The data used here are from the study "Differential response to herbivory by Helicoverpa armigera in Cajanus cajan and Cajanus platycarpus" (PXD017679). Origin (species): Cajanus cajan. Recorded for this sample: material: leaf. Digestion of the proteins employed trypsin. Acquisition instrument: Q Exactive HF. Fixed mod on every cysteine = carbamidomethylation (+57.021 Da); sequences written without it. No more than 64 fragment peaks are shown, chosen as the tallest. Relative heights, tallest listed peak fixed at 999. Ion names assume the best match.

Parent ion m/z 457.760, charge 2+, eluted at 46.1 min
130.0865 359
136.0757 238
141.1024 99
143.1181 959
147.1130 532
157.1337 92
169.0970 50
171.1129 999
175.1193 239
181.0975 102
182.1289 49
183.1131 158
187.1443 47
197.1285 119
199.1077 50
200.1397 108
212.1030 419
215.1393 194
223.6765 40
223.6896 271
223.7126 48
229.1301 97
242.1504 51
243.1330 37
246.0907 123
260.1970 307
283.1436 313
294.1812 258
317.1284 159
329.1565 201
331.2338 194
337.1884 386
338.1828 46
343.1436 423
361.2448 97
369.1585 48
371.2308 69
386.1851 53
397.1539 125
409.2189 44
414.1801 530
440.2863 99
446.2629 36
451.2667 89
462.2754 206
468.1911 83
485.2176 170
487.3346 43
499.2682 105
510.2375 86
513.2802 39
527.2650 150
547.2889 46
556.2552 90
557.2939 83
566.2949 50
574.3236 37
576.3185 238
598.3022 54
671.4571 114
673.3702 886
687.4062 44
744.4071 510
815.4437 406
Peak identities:
m/z 130.09: y1-NH3
m/z 141.10: int(AP-CO)
m/z 143.12: a2
m/z 147.11: y1
m/z 169.10: int(AP)
m/z 171.11: b2
m/z 212.10: int(PN)
m/z 242.15: b3
m/z 246.09: int(NM)
m/z 260.20: y2
m/z 317.13: int(NMA)
m/z 331.23: y3
m/z 337.19: y6 2+
m/z 343.14: int(PNM)
m/z 414.18: int(APNM)
m/z 462.28: y4
m/z 527.27: int(PNMAL)
m/z 576.32: y5
m/z 673.37: y6
m/z 744.41: y7
m/z 815.44: y8
Candidate: VAAPNMALK, probability 99%
Elemental formula: C40H71N11O11S | Cleavages seen: 8 of 8 | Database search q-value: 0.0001 | Observed mass: 913.505 Da